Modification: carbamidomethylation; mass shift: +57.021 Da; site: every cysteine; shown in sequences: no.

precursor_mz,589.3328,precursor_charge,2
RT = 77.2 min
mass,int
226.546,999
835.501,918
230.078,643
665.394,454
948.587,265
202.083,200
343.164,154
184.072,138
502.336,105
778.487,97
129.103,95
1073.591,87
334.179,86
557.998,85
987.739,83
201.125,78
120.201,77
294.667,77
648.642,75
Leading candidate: NDLGIYILTR
Probability: 0.99
Alternative assignments: none
Elemental formula: C53H88N14O16; Precursor error: +0.7 ppm; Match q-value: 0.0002; Protein match: Beta-glucosidase (SAMN02745226_00449, A0A1M7S474); Protein positions: 443-452; Protein's organism: Fervidobacterium gondwanense; Neutral mass: 1176.651 Da
Fragment assignments: a2 202.083 | b2 230.078 | internal GIY 334.179 | b3 343.164 | y4 502.336 | y5 665.394 | y6 778.487 | y7 835.501 | y8 948.587

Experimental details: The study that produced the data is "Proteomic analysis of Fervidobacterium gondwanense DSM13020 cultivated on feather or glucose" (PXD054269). Sample: Fervidobacterium gondwanense DSM 13020. Recorded for this sample: strain: DSM 13020; genome: CP126501. Proteins were cut into peptides with trypsin. Measured on Orbitrap Exploris 480.